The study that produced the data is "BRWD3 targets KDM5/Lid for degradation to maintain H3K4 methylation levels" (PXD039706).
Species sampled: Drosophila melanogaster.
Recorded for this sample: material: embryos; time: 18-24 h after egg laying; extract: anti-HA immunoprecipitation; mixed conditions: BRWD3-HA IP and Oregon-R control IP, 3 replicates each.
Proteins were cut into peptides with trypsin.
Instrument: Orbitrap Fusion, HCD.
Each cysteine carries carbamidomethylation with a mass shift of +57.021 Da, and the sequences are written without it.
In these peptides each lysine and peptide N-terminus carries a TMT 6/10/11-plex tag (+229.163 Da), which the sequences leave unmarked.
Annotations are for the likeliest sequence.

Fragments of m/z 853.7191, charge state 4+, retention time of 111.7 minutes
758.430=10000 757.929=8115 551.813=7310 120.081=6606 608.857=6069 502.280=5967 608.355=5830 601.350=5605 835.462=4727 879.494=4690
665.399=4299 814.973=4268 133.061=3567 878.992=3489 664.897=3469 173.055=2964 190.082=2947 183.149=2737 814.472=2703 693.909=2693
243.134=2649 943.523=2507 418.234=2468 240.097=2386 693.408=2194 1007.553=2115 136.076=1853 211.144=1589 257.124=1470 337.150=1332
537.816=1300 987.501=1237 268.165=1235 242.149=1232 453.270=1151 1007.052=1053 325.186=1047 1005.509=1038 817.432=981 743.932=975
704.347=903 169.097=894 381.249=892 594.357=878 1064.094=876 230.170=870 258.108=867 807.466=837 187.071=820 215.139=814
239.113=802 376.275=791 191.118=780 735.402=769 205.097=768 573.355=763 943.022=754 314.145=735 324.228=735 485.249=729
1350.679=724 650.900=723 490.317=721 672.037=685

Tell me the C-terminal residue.
N (asparagine).

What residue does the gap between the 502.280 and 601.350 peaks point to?
Taking the difference yields 99.070, in agreement with valine (V), residue mass 99.068.

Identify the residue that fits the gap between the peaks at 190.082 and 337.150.
The gap amounts to 147.068; the matching residue is phenylalanine (F) at residue mass 147.068.

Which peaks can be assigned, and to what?
133.061 y1+; 190.082 y2+; 337.150 y3+; 502.280 b4+; 601.350 b5+; 835.462 b7+; 418.234 b7++; 551.813 b10++; 608.355 b11++; 664.897 b12++; 693.408 b13++; 757.929 b14++; 814.472 b15++; 878.992 b16++; 943.022 b17++; 1007.052 b18++; 173.055 y2-NH3+; 573.355 a5+; 807.466 a7+; 169.097 int PA; 183.149 int PI-CO; 187.071 int GE; 205.097 int FG; 211.144 int PI; 215.139 int EL-CO; 240.097 int EQ-H2O; 242.149 int QL; 243.134 int EL; 257.124 int QQ; 258.108 int EQ; 268.165 int AVP; 314.145 int QAN; 324.228 int PIL; 325.186 int NPI; 381.249 int PAVL; 453.270 int PILE; 120.081 imm F; 230.170 intact tag; 608.857 b11++ isotope; 665.399 b12++ isotope; 693.909 b13++ isotope; 758.430 b14++ isotope; 814.973 b15++ isotope; 879.494 b16++ isotope; 1007.553 b18++ isotope

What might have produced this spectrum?
GSGAVPHPAVLIGELEQQLLQANPILEAFGN [very high]

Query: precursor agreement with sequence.
Against the calculated m/z of 853.7173, the error is +2.1 ppm.

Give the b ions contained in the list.
b4, b5, b7, b10, b11, b12, b13, b14, b15, b16, b17 and b18.